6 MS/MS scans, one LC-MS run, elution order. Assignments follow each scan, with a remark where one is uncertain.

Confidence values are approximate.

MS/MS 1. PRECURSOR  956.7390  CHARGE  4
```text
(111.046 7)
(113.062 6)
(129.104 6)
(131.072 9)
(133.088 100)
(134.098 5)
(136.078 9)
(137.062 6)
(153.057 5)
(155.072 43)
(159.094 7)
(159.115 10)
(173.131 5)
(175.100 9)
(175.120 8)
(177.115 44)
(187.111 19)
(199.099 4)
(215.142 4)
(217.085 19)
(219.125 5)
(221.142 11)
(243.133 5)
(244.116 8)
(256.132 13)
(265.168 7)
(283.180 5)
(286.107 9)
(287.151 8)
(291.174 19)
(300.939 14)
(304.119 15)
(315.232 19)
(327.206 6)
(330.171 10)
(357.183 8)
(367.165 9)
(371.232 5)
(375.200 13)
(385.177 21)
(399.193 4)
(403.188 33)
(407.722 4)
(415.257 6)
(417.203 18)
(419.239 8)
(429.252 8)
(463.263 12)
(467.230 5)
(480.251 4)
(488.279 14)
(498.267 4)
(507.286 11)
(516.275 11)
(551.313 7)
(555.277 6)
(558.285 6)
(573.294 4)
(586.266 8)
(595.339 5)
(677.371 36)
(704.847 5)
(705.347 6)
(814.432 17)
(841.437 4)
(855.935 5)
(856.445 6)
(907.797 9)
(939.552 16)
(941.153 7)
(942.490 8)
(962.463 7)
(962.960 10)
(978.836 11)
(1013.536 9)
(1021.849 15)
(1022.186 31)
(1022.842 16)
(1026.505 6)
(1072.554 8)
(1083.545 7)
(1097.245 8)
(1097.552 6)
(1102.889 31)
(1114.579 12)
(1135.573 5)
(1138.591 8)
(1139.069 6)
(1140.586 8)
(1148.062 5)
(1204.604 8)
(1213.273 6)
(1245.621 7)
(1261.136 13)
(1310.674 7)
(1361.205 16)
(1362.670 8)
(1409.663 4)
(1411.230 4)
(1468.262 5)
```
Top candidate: VSSEIGWENVTVLNELKGSELEYMTAQHPLYER via the M+2 peak
Probability: 90%
Could also be: VSSEIGWEN(deam)VTVLNELKGSELEYMTAQHPLYER via the M+1 peak (5%)
The 1 Da shift has two readings: isotope or deamidation.
Mods: none | Formula: C169H261N43O56S | Order not fixed by the main ion series: V1-S2, S3-E4, N9-V10, N14-L16, G18-E22, P29-L30, Y31-E32
Fragment annotation (first sequence):
- 175.120: y1
- 467.230: y3
- 677.371: y5
- 814.432: y6
- 407.722: y6++
- 942.490: y7
- 1013.536: y8
- 1114.579: y9
- 1245.621: y10
- 704.847: y11++
- 962.463: y16++
- 1026.505: y17++
- 1204.604: y20++
- 1261.136: y21++
- 1310.674: y22++
- 1361.205: y23++
- 907.797: y23+++
- 978.836: y25+++
- 1021.849: y26+++
- 1102.889: y28+++
- 1140.586: y29+++
- 187.111: b2
- 403.188: b4
- 516.275: b5
- 573.294: b6
- 1097.552: y9-NH3
- 1139.069: y19-NH3++
- 256.132: b3-H2O
- 385.177: b4-H2O
- 498.267: b5-H2O
- 555.277: b6-H2O
- 159.115: a2
- 488.279: a5
- 286.107: SSE-H2O internal
- 304.119: SSE internal
- 327.206: VLN internal
- 330.171: SEI internal
- 357.183: LNE internal
- 371.232: ELK internal
- 417.203: SSEI internal
- 136.078: immonium Y
- 159.094: immonium W
- 705.347: y11++ iso1
- 962.960: y16++ iso1
- 1022.186: y26+++ iso1

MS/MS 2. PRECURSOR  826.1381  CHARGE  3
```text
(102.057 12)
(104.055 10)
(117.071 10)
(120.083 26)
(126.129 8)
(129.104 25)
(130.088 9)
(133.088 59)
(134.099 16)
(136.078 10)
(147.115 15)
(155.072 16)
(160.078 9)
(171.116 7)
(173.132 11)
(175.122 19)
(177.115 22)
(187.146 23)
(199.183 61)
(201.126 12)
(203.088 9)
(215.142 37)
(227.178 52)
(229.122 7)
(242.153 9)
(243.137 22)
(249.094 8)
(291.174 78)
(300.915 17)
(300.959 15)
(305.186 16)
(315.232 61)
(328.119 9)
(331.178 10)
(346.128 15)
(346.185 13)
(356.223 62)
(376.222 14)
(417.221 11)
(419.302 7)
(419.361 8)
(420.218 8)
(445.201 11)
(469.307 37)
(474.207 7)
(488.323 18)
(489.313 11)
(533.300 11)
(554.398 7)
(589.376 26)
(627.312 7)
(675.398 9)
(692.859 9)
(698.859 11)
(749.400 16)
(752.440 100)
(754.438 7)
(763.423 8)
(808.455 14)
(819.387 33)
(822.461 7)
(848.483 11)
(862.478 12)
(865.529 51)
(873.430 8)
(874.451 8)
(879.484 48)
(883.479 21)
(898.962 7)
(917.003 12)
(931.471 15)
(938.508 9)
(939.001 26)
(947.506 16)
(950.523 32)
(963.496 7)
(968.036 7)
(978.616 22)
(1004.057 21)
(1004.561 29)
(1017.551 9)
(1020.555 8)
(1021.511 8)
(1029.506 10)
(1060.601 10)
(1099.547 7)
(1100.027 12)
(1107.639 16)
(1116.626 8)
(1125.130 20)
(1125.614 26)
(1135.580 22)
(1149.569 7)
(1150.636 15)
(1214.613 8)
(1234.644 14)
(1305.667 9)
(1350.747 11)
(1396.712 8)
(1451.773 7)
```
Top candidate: LLELIQGEKTENELIYTSLIR via the M+1 peak
Probability: 99%
Could also be: nothing close
Mods: none | Formula: C111H187N27O36 | Order not fixed by the main ion series: G7-K9, E11-N12, S18-I20
Fragment annotation:
- 175.122: y1
- 488.323: y4
- 589.376: y5
- 752.440: y6
- 865.529: y7
- 978.616: y8
- 1107.639: y9
- 1350.747: y11
- 1451.773: y12
- 883.479: y15++
- 947.506: y16++
- 1004.057: y17++
- 1060.601: y18++
- 1125.130: y19++
- 227.178: b2
- 356.223: b3
- 469.307: b4
- 749.400: b13++
- 862.478: b15++
- 848.483: y7-NH3
- 938.508: y16-H2O++
- 939.001: y16-NH3++
- 1116.626: y19-NH3++
- 879.484: b8-NH3
- 199.183: a2
- 102.057: immonium E
- 136.078: immonium Y
- 1004.561: y17++ iso1

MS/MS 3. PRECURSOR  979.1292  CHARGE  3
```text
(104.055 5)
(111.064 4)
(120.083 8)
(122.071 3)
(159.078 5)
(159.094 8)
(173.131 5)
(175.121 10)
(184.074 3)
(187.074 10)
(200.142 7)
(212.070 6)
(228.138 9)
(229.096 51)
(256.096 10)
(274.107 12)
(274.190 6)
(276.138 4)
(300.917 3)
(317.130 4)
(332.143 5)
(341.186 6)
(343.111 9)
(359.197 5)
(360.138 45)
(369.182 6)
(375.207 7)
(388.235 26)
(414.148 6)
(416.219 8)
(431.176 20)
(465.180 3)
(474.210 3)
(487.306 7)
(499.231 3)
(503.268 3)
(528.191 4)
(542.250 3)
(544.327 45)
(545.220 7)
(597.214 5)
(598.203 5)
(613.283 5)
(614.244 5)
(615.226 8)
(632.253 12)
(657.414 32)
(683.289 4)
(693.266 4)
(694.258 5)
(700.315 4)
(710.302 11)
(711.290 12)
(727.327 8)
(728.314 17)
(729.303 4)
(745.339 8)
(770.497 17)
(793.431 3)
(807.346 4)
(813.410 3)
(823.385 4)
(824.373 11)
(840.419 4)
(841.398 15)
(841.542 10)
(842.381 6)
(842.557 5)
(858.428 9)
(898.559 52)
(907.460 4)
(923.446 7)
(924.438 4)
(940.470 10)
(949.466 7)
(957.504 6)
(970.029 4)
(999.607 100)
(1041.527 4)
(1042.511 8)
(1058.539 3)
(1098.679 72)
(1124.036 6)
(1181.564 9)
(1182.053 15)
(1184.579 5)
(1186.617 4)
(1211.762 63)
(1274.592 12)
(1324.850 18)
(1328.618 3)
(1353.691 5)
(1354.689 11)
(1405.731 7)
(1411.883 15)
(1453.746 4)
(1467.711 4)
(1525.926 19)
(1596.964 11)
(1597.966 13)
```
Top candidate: GESLWDYWYEAEPEKFFNQVGPDK via the M+1 peak
Probability: 90%
Could also be: nothing close
Mods: none | Formula: C138H184N30O42 | Order not fixed by the main ion series: G1-E2, W5-D6, Y9-E12, P13-V20, P22-K24
Fragment annotation:
- 359.197: y3
- 416.219: y4
- 1405.731: y12
- 949.466: y16++
- 1042.511: y17++
- 1124.036: y18++
- 1274.592: y20++
- 187.074: b2
- 274.107: b3
- 341.186: y3-H2O
- 256.096: b3-H2O
- 369.182: b4-H2O
- 159.078: a2
- 120.083: immonium F
- 159.094: immonium W

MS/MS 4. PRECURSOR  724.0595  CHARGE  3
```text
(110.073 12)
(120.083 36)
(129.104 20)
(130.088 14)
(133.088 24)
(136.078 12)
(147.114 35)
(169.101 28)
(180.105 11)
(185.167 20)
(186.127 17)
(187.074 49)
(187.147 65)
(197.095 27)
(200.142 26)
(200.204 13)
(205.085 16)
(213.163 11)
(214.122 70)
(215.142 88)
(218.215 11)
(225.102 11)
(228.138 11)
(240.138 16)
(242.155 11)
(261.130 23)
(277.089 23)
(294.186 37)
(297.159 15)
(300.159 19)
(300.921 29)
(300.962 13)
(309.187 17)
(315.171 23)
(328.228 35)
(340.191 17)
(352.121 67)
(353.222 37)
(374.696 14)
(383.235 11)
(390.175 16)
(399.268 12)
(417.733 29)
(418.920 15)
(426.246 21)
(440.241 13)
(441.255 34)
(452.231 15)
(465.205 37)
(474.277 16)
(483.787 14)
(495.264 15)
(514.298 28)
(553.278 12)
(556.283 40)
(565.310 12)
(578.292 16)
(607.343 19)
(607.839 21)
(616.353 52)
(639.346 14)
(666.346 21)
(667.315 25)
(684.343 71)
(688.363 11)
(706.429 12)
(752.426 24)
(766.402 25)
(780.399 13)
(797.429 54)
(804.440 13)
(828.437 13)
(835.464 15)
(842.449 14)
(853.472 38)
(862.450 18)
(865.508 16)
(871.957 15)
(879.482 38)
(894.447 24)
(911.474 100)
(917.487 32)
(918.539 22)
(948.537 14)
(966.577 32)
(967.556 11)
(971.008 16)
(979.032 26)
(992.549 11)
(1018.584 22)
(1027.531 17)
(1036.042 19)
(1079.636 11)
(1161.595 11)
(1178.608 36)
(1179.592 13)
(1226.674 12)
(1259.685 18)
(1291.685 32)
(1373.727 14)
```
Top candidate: VNTISHNILN(-nh3)GLNLQDFFK
Probability: 70%
Could also be: nothing close
Fragment annotation:
- 147.114: y1
- 294.186: y2
- 441.255: y3
- 556.283: y4
- 684.343: y5
- 797.429: y6
- 911.474: y7
- 1178.608: y10
- 1291.685: y11
- 828.437: y14++
- 871.957: y15++
- 979.032: y17++
- 1036.042: y18++
- 214.122: b2
- 315.171: b3
- 766.402: b7
- 879.482: b8
- 440.241: b8++
- 1259.685: b12
- 1373.727: b13
- 129.104: y1-H2O
- 130.088: y1-NH3
- 667.315: y5-NH3
- 780.399: y6-NH3
- 894.447: y7-NH3
- 1027.531: y18-NH3++
- 197.095: b2-NH3
- 297.159: b3-H2O
- 374.696: b7-H2O++
- 862.450: b8-NH3
- 186.127: a2
- 452.231: ISHN internal
- 110.073: immonium H
- 120.083: immonium F

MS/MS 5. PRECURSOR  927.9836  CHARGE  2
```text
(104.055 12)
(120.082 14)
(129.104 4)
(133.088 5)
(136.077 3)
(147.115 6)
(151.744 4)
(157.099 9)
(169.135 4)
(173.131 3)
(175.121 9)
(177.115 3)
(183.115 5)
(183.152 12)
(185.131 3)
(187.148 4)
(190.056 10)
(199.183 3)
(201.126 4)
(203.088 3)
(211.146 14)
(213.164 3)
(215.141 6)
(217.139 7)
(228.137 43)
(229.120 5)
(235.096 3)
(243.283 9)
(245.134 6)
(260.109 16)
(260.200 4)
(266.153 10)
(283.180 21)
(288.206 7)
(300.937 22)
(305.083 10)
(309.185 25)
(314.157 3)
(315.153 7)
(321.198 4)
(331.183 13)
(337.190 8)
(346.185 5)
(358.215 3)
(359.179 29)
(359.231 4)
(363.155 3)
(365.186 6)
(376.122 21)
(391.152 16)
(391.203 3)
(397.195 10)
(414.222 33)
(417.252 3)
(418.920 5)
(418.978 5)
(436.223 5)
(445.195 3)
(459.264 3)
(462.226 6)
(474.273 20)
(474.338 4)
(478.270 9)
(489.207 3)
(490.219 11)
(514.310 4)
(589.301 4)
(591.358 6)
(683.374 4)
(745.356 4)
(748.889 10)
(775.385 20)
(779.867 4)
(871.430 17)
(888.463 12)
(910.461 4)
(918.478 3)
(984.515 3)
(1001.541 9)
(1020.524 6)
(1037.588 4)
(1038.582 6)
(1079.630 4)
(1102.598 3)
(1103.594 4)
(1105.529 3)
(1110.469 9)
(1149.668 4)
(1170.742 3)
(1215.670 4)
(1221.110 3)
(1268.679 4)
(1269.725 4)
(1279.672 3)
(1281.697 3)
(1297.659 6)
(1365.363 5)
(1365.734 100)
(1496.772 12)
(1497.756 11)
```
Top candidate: VGAMMPN(-nh3)GLLIWDGELR
Probability: 70%
Could also be: nothing close
Fragment annotation:
- 175.121: y1
- 288.206: y2
- 417.252: y3
- 474.273: y4
- 589.301: y5
- 775.385: y6
- 888.463: y7
- 1001.541: y8
- 1268.679: y11
- 1365.734: y12
- 683.374: y12++
- 1496.772: y13
- 748.889: y13++
- 157.099: b2
- 228.137: b3
- 359.179: b4
- 490.219: b5
- 871.430: y7-NH3
- 984.515: y8-NH3
- 129.104: a2
- 331.183: a4
- 462.226: a5
- 260.109: GAM internal
- 365.186: PN(-nh3)GL internal
- 391.152: GAMM internal
- 478.270: PN(-nh3)GLL internal
- 591.358: PN(-nh3)GLLI internal
- 104.055: immonium M

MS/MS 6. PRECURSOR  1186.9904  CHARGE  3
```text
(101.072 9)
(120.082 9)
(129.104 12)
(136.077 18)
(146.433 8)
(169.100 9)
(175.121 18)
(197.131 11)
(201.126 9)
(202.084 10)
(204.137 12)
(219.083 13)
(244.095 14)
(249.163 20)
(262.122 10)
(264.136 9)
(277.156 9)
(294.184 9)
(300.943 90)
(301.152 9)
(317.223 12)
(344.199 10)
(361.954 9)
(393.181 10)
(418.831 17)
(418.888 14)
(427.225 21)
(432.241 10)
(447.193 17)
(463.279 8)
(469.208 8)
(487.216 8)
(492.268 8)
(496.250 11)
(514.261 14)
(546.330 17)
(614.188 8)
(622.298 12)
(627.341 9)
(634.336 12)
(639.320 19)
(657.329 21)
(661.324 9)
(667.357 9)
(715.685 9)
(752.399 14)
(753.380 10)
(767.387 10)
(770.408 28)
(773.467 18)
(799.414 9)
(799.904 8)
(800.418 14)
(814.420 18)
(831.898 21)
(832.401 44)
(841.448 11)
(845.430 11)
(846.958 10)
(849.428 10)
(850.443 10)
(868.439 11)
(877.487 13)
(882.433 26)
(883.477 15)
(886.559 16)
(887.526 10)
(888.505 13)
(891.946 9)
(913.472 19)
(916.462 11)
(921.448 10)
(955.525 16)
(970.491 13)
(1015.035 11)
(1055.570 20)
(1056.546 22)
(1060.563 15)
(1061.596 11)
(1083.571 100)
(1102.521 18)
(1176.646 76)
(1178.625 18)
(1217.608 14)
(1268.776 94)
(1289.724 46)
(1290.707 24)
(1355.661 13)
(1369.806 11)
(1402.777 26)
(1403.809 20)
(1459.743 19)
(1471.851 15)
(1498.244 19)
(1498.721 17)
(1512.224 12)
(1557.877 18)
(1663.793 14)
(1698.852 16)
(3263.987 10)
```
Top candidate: SLQHSVNFGIPLTDSIAM(ox)ASTTPATILNLTQLGK via the M+3 peak
Probability: 90%
Could also be: nothing close
Mods: oxidation on M18 | Formula: C156H259N41O51S | Order not fixed by the main ion series: S1-L2, Q3-F8, P11-A17, M18-T21, P23-I26, N28-L29, T30-Q31, G33-K34
Fragment annotation:
- 204.137: y2
- 317.223: y3
- 546.330: y5
- 773.467: y7
- 886.559: y8
- 1268.776: y12
- 1369.806: y13
- 888.505: y17++
- 201.126: b2
- 913.472: b8
- 970.491: b9
- 1083.571: b10
- 129.104: y1-H2O
- 634.336: b6-H2O
- 846.958: b16-NH3++
- 1055.570: a10
- 101.072: immonium Q
- 120.082: immonium F

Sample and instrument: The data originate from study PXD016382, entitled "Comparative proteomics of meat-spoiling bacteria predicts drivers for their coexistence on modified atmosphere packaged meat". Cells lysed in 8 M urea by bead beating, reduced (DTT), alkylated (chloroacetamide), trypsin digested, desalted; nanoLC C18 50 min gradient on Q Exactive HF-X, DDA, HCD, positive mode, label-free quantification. Enzyme used for proteolysis: trypsin. Spectra were recorded on Q Exactive HF-X using HCD fragmentation.